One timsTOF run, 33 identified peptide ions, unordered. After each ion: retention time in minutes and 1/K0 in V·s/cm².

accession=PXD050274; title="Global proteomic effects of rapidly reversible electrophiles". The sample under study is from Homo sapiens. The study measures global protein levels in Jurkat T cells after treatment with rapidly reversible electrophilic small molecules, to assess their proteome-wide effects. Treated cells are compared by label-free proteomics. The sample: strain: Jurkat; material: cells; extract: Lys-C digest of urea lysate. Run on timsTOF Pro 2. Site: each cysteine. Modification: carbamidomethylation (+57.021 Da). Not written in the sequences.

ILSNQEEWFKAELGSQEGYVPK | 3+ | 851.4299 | 38.3 min | 1.038
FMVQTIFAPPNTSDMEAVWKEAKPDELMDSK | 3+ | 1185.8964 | 45.6 min | 1.112
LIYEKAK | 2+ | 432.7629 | 16.6 min | 0.773
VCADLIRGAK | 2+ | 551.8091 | 21.9 min | 0.867
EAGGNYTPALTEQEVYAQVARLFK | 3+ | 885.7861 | 49.3 min | 1.054
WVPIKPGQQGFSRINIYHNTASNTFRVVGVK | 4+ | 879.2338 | 33.8 min | 1.069
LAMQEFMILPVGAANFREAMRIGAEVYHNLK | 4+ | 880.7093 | 52.6 min | 1.093
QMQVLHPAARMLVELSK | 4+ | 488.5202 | 34.3 min | 0.837
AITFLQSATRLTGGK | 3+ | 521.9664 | 35.1 min | 0.805
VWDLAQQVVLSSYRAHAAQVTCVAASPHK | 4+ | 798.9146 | 38.2 min | 1.012
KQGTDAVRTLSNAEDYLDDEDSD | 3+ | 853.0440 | 32.7 min | 0.919
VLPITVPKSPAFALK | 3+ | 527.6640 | 37.8 min | 0.874
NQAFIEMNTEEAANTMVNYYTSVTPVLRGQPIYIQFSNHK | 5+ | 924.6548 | 49.2 min | 1.071
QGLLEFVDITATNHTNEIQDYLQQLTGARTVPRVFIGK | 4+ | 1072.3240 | 51.1 min | 1.137
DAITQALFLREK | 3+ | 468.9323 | 36.3 min | 0.739
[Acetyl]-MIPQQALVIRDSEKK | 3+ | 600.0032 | 41.6 min | 0.887
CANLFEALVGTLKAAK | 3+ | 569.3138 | 48.6 min | 0.865
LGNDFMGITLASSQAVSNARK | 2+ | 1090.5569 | 37.2 min | 1.271
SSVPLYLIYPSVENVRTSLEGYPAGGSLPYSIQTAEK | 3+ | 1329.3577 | 47.5 min | 1.139
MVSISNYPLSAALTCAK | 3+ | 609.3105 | 40.4 min | 0.871
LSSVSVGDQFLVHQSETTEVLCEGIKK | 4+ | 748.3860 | 36.4 min | 0.957
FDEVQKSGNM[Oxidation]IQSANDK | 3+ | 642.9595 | 37.8 min | 0.818
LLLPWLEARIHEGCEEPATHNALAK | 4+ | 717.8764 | 37.9 min | 0.931
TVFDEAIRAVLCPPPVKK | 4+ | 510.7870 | 42.9 min | 0.766
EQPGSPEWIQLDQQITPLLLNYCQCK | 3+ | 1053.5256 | 46.3 min | 1.028
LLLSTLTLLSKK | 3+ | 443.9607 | 39.8 min | 0.757
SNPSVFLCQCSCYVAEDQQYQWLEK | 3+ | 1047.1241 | 41.6 min | 1.030
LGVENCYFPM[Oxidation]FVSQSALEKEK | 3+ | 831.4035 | 38.6 min | 1.028
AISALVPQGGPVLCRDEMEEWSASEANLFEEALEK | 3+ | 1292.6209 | 50.4 min | 1.147
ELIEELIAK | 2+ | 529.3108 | 38.0 min | 0.846
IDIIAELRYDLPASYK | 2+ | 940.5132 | 43.9 min | 1.170
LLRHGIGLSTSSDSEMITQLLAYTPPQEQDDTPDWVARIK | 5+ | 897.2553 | 44.4 min | 1.038
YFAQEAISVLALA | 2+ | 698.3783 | 53.5 min | 0.950